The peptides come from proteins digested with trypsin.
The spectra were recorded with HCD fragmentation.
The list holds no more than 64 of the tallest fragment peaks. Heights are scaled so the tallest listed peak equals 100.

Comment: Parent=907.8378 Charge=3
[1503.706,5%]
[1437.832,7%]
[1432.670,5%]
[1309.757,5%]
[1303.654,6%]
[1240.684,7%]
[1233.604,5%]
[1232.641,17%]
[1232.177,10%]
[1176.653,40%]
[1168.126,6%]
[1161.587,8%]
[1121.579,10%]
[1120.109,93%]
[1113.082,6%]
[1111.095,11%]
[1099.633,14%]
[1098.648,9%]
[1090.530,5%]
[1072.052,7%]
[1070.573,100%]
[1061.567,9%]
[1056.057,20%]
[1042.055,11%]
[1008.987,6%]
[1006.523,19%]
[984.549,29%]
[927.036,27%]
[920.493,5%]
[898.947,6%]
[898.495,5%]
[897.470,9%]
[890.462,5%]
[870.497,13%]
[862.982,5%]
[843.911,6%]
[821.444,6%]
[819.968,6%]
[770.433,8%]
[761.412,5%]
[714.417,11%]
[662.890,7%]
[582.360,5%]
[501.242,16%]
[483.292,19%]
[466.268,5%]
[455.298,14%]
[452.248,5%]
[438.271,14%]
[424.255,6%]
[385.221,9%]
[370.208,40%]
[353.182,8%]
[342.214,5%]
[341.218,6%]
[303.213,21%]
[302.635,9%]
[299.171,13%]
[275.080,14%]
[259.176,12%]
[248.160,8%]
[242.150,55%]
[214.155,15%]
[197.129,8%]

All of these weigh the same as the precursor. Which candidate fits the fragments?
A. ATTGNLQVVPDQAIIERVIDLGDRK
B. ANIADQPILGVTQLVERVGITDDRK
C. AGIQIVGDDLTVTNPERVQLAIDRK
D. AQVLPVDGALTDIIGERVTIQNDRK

It is C, AGIQIVGDDLTVTNPERVQLAIDRK.

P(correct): 99%
Peak assignments:
1070.573,y19^2
1120.109,y20^2
242.150,b3
370.208,b4
1176.653,y21^2
984.549,y17^2
927.036,y16^2
303.213,y2
483.292,b5
214.155,a3
455.298,a5
870.497,y15^2
299.171,int(GIQ)
1042.055,y18^2
1111.095,y20-H2O^2
1232.177,y22-NH3^2
385.221,int(ERV)
1061.567,y19-H2O^2
353.182,b4-NH3
770.433,y13^2
1240.684,y22^2
662.890,y11^2
1168.126,y21-NH3^2
341.218,int(QIV)
819.968,y14^2
582.360,b6
466.268,b5-NH3
890.462,b17^2
342.214,a4